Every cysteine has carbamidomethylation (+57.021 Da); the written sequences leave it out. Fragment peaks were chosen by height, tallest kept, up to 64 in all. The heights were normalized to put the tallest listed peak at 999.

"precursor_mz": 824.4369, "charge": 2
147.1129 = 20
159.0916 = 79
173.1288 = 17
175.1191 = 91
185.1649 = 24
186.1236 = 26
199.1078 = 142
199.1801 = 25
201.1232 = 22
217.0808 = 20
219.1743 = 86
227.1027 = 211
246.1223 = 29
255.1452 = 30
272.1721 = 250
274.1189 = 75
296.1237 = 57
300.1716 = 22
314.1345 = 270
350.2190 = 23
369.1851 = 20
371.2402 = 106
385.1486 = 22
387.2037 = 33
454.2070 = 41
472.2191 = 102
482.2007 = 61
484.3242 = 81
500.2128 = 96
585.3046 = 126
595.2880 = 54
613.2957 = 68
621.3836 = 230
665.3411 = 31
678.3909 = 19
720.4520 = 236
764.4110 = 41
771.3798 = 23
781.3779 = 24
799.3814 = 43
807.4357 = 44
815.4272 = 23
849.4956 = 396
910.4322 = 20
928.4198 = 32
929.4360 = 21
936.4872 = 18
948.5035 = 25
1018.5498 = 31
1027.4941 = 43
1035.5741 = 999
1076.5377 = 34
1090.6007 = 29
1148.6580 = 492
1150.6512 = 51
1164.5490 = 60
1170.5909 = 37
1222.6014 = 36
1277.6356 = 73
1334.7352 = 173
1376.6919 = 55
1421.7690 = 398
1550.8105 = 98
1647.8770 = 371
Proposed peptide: PESWLWEVHLVPR
P(correct): 0.99
Modifications: none
Chemical formula: C79H114N20O19
Precursor error: +1.4 ppm
Intensity explained: 83%
Cleavages seen: 12 of 12
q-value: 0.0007
Order not shown by the fragments: none
Marked peaks: {"y1": 175.12, "y2": 272.17, "y3": 371.24, "y4": 484.32, "y5": 621.38, "y6": 720.45, "y7": 849.50, "y8": 1035.57, "y9": 1148.66, "y10": 1334.74, "y11": 1421.77, "y12": 1550.81, "b2": 227.10, "b3": 314.13, "b4": 500.21, "b5": 613.30, "b6": 799.38, "b7": 928.42, "b8": 1027.49, "b9": 1164.55, "b10": 1277.64, "b11": 1376.69, "y2-NH3": 255.15, "y8-NH3": 1018.55, "b3-H2O": 296.12, "b4-H2O": 482.20, "b5-H2O": 595.29, "a2": 199.11, "a4": 472.22, "a5": 585.30, "a6": 771.38, "prec-H2O++": 815.43, "int(ES)": 217.08, "int(SW-CO)": 246.12, "int(SW)": 274.12, "int(WL)": 300.17, "int(VHL)": 350.22, "int(SWL)": 387.20, "Imm-W": 159.09}

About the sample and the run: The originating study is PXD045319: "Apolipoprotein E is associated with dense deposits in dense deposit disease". Taxon: Homo sapiens. Sample conditions: material: laser-microdissected glomeruli (FFPE kidney biopsy); clinical group: dense deposit disease. Proteolysis: trypsin.